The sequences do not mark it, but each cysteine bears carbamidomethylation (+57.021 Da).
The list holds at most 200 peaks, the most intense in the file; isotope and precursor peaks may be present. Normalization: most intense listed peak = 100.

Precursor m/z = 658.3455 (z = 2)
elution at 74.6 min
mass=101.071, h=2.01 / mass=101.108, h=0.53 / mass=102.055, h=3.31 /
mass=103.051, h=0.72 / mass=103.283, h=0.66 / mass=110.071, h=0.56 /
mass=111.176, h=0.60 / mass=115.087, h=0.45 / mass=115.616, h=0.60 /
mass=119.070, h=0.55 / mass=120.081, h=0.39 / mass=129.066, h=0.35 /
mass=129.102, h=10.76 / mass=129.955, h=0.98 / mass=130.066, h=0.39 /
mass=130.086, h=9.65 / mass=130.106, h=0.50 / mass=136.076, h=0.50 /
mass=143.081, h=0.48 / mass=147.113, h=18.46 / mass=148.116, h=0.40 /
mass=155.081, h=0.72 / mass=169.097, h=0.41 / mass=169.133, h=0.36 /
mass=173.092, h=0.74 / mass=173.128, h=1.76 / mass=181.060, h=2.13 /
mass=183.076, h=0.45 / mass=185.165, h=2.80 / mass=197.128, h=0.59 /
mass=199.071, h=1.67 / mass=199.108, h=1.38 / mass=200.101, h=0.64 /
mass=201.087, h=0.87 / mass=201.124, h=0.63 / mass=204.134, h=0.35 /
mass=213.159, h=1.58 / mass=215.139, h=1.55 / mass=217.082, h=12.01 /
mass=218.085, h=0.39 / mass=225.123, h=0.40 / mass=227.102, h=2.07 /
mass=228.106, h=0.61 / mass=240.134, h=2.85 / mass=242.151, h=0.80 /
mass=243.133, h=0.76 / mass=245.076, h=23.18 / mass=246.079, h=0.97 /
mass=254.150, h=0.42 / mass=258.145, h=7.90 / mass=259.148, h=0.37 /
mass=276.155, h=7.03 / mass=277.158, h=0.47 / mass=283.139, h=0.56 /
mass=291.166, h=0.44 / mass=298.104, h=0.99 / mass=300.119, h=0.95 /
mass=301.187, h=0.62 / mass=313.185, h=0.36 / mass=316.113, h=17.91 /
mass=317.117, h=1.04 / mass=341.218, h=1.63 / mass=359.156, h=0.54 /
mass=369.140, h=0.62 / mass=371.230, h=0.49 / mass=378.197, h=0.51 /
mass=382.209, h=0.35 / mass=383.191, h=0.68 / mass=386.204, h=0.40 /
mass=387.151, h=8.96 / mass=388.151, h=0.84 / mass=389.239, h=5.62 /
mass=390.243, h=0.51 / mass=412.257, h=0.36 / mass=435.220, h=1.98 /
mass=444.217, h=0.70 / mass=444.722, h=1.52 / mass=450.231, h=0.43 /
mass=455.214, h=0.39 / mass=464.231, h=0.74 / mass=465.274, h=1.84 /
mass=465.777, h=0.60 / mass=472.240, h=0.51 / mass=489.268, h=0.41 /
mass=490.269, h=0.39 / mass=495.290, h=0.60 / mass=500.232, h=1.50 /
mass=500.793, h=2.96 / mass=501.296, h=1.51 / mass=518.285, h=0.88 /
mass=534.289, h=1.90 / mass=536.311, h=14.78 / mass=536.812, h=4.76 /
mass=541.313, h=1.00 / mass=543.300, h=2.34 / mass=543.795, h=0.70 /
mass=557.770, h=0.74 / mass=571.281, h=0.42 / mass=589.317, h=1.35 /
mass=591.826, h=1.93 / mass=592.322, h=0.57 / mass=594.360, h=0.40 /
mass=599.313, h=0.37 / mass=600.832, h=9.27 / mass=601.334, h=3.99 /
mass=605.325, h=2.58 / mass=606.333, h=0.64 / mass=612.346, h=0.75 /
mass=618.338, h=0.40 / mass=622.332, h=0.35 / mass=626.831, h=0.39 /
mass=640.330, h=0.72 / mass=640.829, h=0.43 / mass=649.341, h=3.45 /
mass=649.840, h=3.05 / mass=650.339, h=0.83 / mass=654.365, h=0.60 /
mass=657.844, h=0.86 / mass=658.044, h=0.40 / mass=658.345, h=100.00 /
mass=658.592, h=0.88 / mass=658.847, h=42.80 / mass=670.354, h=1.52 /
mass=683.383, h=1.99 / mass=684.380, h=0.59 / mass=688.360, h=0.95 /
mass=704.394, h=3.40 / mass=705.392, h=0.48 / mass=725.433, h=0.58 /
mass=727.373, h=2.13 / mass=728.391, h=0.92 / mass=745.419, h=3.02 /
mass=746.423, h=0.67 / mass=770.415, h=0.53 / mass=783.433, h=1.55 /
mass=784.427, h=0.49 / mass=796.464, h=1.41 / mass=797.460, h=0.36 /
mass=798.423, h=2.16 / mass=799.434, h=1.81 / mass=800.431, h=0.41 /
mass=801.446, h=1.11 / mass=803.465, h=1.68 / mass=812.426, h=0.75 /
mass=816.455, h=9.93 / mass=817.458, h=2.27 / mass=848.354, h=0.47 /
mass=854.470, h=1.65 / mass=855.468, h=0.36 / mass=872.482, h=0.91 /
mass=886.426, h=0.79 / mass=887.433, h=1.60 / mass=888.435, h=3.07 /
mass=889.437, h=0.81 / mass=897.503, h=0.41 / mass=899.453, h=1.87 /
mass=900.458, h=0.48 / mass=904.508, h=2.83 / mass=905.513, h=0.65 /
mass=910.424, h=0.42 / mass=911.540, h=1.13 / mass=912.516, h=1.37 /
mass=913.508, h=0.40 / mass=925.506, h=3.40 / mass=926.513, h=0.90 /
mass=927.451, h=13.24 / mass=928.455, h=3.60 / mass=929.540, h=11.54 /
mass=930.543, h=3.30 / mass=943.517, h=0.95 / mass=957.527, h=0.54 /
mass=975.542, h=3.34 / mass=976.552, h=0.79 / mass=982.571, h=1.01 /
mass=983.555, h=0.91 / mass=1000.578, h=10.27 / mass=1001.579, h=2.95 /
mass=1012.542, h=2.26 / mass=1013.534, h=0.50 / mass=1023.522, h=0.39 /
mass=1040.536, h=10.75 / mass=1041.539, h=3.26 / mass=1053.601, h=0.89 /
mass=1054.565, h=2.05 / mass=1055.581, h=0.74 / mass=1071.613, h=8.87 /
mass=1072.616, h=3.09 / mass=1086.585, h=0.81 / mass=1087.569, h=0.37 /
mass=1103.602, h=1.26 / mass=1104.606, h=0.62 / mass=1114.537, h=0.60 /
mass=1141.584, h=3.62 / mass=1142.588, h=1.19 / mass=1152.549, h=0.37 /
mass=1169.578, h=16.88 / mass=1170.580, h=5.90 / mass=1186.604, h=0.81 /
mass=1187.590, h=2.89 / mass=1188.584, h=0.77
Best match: ELAEQRAELEK 0.99
Formula: C55H94N16O21
Bonds covered: 7 of 10
Peak identities: 101.071 (imm(Q)) | 101.108 (imm(K)) | 102.055 (a1) | 129.102 (y1-H2O) | 130.086 (y1-NH3) | 147.113 (y1) | 148.116 (y1 isotope) | 215.139 (a2) | 225.123 (b2-H2O) | 243.133 (b2) | 258.145 (y2-H2O) | 259.148 (y2-H2O isotope) | 276.155 (y2) | 277.158 (y2 isotope) | 371.230 (y3-H2O) | 389.239 (y3) | 390.243 (y3 isotope) | 464.231 (b8(2+)) | 518.285 (y4) | 589.317 (y5) | 649.341 (parent-H2O(2+)) | 649.840 (parent-H2O(2+) isotope) | 650.339 (parent-H2O(2+) 2nd isotope) | 658.345 (parent(2+)) | 658.847 (parent(2+) isotope) | 727.373 (b6) | 728.391 (y6-NH3) | 745.419 (y6) | 746.423 (y6 isotope) | 899.453 (a8) | 900.458 (a8 isotope) | 910.424 (b8-NH3) | 927.451 (b8) | 928.455 (b8 isotope) | 1012.542 (a9) | 1040.536 (b9) | 1041.539 (b9 isotope) | 1141.584 (a10) | 1142.588 (a10 isotope) | 1152.549 (b10-NH3) | 1169.578 (b10) | 1170.580 (b10 isotope)
Probable co-eluting peptide: VLQATVVAVGSGSK, 2+, precursor 658.38. Ions: 213.159 (b2) | 291.166 (y3) | 341.218 (b3) | 378.197 (y4) | 412.257 (b4) | 435.220 (y5) | 534.289 (y6) | 605.325 (y7) | 704.394 (y8) | 803.465 (y9) | 904.508 (y10) | 975.542 (y11) | 1103.602 (y12)

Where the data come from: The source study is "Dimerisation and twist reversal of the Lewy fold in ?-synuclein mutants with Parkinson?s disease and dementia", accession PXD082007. Biological source: Homo sapiens. Conditions of this sample: material: brain; extract: sarkosyl-insoluble fraction; clinical group: Parkinson's disease; method: label-free LC-MS/MS, Q Exactive Plus. Proteins were cut into peptides with trypsin. The fragments were produced by HCD.